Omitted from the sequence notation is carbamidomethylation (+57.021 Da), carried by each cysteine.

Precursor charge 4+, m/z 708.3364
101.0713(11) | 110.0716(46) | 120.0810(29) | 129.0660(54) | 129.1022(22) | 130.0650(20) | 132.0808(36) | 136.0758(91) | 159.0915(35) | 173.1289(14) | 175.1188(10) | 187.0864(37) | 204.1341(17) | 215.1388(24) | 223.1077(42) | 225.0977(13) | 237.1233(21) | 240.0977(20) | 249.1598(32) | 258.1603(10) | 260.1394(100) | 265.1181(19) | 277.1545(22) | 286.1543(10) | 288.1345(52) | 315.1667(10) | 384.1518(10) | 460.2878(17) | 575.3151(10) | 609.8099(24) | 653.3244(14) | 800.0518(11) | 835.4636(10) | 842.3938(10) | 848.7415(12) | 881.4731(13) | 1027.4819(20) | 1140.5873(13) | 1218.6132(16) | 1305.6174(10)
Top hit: TWEQEMYHGLIHSPGNDFIDKQGK, probable, 90%
Precursor error: -0.6 ppm
Bonds covered: 7 of 23
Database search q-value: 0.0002
Protein: ferroxidase (cp, A0A1S3KL83)
Location: 804-827
Protein's organism: Salmo salar
Observed mass: 2829.316 Da
Residues the ladder does not order: T1-W2, E3-H12, P14-D17, F18-I19, K21-Q22, G23-K24
Peaks accounted for:
immonium Q: 101.0713
immonium H: 110.0716
immonium F: 120.0810
y(1)-H2O: 129.1022
immonium Y: 136.0758
immonium W: 159.0915
y(2): 204.1341
int HS: 225.0977
a(2): 260.1394
b(2): 288.1345
y(3)-NH3: 315.1667
int PGND: 384.1518
y(4): 460.2878
y(5): 575.3151
y(11)++: 609.8099
y(12)++: 653.3244
y(7): 835.4636
y(11): 1218.6132

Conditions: Organism: Salmo salar. Enzyme used for proteolysis: trypsin. Recorded with HCD fragmentation (instrument: Q Exactive).